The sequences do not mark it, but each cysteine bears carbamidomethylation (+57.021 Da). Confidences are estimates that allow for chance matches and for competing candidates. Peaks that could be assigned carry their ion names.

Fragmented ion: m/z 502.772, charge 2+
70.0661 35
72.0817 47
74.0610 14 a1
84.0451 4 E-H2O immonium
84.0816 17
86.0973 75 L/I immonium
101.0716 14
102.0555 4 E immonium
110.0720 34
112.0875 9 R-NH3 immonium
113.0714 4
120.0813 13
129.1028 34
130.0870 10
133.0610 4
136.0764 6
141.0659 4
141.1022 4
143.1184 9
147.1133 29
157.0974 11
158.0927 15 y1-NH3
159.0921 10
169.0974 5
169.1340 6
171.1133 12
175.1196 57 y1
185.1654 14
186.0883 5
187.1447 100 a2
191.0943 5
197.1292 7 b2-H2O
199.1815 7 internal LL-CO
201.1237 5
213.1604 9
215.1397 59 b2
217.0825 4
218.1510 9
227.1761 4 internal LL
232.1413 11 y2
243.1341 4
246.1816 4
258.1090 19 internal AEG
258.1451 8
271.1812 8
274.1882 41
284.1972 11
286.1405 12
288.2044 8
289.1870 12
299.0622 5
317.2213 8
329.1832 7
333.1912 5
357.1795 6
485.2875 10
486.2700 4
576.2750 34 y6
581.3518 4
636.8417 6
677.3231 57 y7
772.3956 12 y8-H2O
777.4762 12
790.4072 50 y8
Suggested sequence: TLLTGSAEGR
Confidence in the match: very strong, 99%
Modified residues: none
Monoisotopic mass: 1003.5298 Da
Share of listed intensity explained: 50%
Cleavages seen: 5 of 9
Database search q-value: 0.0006
Species: Streptomyces rimosus
Observed mass: 1003.529 Da
Order not fixed by the main ion series: T1-L2, G5-E8

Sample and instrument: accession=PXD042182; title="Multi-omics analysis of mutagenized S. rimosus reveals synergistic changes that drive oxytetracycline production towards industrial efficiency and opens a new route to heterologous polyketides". This sample is of Streptomyces rimosus subsp. rimosus origin. Conditions of this sample: material: cells. The proteins were cleaved with trypsin. The mass spectrometer was Q Exactive HF. These are deconvoluted peaks, so an ion of higher charge, the precursor included, can appear at its 1+ m/z.